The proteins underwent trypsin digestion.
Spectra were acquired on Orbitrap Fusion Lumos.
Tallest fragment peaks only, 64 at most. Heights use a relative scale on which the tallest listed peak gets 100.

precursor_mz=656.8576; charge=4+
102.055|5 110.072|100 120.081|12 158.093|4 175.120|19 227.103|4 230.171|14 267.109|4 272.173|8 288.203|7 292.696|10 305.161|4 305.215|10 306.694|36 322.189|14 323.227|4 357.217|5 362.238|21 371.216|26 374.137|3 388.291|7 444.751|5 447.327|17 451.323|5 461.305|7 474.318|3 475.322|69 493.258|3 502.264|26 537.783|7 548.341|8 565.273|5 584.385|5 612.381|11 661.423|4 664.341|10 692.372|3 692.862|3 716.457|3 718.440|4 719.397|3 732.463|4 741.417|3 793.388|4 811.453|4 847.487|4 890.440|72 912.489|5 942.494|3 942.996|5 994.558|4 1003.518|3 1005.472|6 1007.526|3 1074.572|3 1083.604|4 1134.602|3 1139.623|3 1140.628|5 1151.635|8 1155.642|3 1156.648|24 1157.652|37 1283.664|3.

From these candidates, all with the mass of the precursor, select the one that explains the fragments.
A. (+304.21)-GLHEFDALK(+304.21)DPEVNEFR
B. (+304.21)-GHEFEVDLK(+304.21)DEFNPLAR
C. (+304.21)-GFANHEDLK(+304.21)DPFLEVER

Result: A, (+304.21)-GLHEFDALK(+304.21)DPEVNEFR.

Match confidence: high
Ions assigned: 110.072 imm H | 890.440 y7 | 475.322 b2 | 306.694 b3²⁺ | 502.264 b6²⁺ | 371.216 b4²⁺ | 362.238 b1 | 175.120 y1 | 447.327 a2 | 322.189 y2 | 120.081 imm F | 612.381 b3 | 664.341 y5 | 305.215 whole tag | 548.341 internal K(+304.21)D | 537.783 b7²⁺ | 1005.472 y8 | 102.055 imm E | 942.996 y13²⁺ M+1 | 584.385 a3 | 444.751 b5²⁺ | 565.273 y4 | 732.463 internal DALK(+304.21) | 811.453 y11²⁺ | 661.423 internal LK(+304.21)D | 227.103 internal PE | 158.093 y1-NH3 | 793.388 y6 | 305.161 y2-NH3 | 267.109 internal HE | 493.258 b6-H2O²⁺ | 741.417 b4 | 719.397 y9²⁺ | 942.494 y13²⁺ | 1003.518 b6